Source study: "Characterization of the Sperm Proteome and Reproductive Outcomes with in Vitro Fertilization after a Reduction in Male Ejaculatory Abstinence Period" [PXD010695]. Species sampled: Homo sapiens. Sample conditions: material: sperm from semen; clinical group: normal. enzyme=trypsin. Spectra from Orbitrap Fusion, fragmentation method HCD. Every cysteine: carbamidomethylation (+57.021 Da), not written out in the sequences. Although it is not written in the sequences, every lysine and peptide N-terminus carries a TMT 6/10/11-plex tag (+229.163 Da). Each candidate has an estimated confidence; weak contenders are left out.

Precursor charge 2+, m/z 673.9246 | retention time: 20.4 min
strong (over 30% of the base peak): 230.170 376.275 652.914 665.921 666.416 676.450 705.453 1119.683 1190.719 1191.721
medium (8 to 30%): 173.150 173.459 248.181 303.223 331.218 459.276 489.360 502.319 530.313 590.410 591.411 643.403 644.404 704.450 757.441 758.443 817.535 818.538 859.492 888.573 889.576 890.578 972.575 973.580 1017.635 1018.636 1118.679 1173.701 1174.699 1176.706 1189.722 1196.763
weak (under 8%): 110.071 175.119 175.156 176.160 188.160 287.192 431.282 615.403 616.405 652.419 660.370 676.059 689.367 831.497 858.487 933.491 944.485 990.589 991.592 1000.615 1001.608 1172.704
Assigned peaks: 230.170 intact tag, 303.223 a1, 331.218 b1, 376.275 y1, 431.282 a2, 459.276 b2, 489.360 y2, 502.319 a3, 530.313 b3, 590.410 y3, 615.403 a4, 643.403 b4, 704.450 y4, 757.441 b5, 817.535 y5, 858.487 b6, 888.573 y6
Best candidate: TQALNTLK (almost certain, 99%)
Monoisotopic mass: 1345.8335 Da; Precursor mass error: +0.9 ppm; Backbone bonds with an ion: 7 of 7; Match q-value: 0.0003; Protein match: Armadillo repeat-containing protein 12 (ARMC12, Q5T9G4); Position in protein: 128-135; Species: Homo sapiens; Residues the ladder does not order: none